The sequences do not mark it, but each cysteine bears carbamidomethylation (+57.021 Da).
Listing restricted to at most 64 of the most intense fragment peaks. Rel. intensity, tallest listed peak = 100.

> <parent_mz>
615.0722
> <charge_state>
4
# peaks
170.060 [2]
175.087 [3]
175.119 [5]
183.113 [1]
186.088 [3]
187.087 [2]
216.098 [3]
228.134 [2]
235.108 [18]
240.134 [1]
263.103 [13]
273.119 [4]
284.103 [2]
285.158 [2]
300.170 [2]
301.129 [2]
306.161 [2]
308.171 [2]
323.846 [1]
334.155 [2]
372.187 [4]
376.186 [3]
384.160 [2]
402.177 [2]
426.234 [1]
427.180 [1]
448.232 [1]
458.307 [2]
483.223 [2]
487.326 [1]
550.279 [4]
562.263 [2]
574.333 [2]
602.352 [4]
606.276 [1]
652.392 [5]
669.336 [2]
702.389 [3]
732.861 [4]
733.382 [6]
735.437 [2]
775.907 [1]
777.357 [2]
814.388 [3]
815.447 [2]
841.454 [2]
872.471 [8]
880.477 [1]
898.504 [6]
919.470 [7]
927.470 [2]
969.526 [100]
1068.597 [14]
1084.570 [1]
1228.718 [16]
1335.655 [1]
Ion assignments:
175.12,y1+
186.09,internal GQ
216.10,internal NT
228.13,internal QV
235.11,a2+
263.10,b2+
273.12,internal QSG
285.16,internal GQV
300.17,internal IW
301.13,internal WN
308.17,internal HAV
323.85,y9+++
372.19,internal SGQV
376.19,b3+
402.18,internal WNT
458.31,y4+
562.26,b4+
652.39,y6+
775.91,y15-NH3++
777.36,b6+
815.45,y7+
872.47,y8+
969.53,y9+
1068.60,y10+
Interpretation: DFIWNTLQSGQVVPGYGHAVLR, probability 0.99
Modifications: none; Theoretical neutral mass: 2456.2601 Da; Share of listed intensity explained: 69%; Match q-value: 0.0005; From protein: Citrate synthase (NEMVEDRAFT_v1g82156, A7RI62); Neutral mass: 2456.260 Da; Order not fixed by the main ion series: D1-F2, N5-T6, L7-V12, G17-H18, A19-L21

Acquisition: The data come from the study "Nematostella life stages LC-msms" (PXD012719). Sample from Nematostella vectensis. Proteins were cut into peptides with trypsin. For these measurements the instrument was Q Exactive. Note that fragments of known charge are reported as if singly charged.